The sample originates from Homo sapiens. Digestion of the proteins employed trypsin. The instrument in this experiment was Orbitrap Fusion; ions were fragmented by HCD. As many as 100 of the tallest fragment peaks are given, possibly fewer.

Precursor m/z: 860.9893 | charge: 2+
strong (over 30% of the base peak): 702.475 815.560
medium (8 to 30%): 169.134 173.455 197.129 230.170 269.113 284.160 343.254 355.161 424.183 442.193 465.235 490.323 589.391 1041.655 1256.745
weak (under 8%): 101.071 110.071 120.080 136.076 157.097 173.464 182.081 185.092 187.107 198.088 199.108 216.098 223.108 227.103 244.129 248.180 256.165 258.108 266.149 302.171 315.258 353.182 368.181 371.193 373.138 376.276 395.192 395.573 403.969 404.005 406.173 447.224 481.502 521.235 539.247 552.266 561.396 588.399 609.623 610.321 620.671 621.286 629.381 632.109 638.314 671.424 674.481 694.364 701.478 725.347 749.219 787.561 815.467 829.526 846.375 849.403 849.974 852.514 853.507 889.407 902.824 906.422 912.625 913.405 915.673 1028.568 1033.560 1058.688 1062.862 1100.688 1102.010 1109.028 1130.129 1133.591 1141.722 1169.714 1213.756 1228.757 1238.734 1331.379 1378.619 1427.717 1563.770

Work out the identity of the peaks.
y(1) +Y at 182.08, y(2) +S at 269.11, y(3) +V at 368.18, y(4) +P at 465.24, y(5) +S at 552.27, y(8) +PEQ at 906.42, b(1) +(+229.16)-L at 343.25, b(2) +F at 490.32, b(3) +V at 589.39, b(4) +L at 702.48, b(5) +L at 815.56, b(7) +PE at 1041.66, b(8) +Q at 1169.71, b(9) +S at 1256.75, y(4)-H2O at 447.22, b(9)-H2O at 1238.73, a(1) at 315.26, a(3) at 561.40, a(4) at 674.48, a(5) at 787.56, a(8) at 1141.72, a(9) at 1228.76, internal SP-CO at 157.10, internal PV-CO at 169.13, internal SP at 185.09, internal VS at 187.11, internal PV at 197.13, internal QS-H2O at 198.09, internal PE-CO at 199.11, internal QS at 216.10, internal PE at 227.10, internal EQ at 258.11, internal SPV-H2O at 266.15, internal SPV at 284.16, internal PEQ at 355.16, internal SPVS at 371.19, internal PEQS at 442.19, internal PEQSP at 539.25, internal PEQSPV at 638.31, imm(Q) at 101.07, imm(F) at 120.08, imm(Y) at 136.08, tag ion at 230.17

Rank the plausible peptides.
{"(+229.16)-LFVLLPEQSPVSY": "99%"}

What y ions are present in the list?
y1, y2, y3, y4, y5 and y8.